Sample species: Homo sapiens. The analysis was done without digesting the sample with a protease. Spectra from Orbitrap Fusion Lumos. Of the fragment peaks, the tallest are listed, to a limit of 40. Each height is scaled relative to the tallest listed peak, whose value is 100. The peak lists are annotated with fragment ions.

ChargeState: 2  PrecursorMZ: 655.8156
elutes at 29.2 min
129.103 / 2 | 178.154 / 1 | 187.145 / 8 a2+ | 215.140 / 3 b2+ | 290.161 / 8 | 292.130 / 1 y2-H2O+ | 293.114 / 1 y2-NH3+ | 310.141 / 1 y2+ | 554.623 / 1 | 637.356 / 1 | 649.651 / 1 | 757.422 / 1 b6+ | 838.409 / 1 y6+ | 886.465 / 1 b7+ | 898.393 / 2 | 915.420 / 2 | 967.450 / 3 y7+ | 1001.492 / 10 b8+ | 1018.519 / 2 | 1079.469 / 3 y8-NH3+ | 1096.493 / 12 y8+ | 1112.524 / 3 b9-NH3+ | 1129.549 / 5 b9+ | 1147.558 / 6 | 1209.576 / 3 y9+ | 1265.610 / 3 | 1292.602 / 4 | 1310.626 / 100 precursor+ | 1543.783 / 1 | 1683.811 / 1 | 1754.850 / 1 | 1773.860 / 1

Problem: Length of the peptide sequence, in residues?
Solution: Residues: 10.

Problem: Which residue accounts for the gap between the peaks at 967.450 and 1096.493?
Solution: With a residue mass of 129.043, glutamate (E) matches the gap of 129.043.

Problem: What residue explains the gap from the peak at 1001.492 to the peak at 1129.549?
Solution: gap=128.057; residue=glutamine (Q); residue mass=128.059

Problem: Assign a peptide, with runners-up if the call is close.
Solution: TLEERKEDQY [99%]

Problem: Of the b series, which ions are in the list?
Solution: b2, b6, b7, b8 and b9.

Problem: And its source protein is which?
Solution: Biliverdin reductase A (BLVRA, P53004), residues 189 to 198.

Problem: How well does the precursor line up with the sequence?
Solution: That is an error of +1.2 ppm, since the calculated m/z is 655.8148.

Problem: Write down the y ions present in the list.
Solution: y2, y6, y7, y8 and y9.